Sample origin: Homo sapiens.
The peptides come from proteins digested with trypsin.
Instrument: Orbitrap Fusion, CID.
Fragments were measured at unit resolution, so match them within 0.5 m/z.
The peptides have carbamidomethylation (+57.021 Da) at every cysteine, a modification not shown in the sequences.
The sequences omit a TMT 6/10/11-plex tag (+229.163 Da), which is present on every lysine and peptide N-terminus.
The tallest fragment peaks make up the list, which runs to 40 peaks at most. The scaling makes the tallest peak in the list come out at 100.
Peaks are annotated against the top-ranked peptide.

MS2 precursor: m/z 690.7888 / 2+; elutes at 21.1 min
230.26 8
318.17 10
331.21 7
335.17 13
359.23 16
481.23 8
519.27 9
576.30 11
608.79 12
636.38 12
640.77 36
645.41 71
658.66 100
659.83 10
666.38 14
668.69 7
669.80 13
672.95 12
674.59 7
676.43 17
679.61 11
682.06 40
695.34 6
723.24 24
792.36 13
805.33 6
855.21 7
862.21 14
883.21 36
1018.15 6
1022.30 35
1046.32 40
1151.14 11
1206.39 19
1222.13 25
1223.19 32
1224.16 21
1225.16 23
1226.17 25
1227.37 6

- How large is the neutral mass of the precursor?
  From (m/z − 1.00728) × 2 we get 1379.563 Da.

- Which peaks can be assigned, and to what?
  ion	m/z
y(2) +CR	335.17
y(5) +FCY	805.33
y(6) +G	862.21
y(7) +C	1022.30
b(1) +E	359.23
b(2) +C	519.27
b(3) +G	576.30
b(4) +F	723.24
b(5) +C	883.21
b(6) +Y	1046.32
b(7) +C	1206.39
y(2)-NH3	318.17
y(3)-NH3	481.23
a(1)	331.21
a(4)	695.34
a(5)	855.21
p-H2O 2+	682.06

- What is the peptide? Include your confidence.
  ECGFCYCR 99%

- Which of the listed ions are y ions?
  y2, y5, y6 and y7.

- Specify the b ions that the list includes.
  b1, b2, b3, b4, b5, b6 and b7.

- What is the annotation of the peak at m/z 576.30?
  The peak at m/z 576.30 comes from b(3), that is, the first 3 residues (ECG), charge 1+.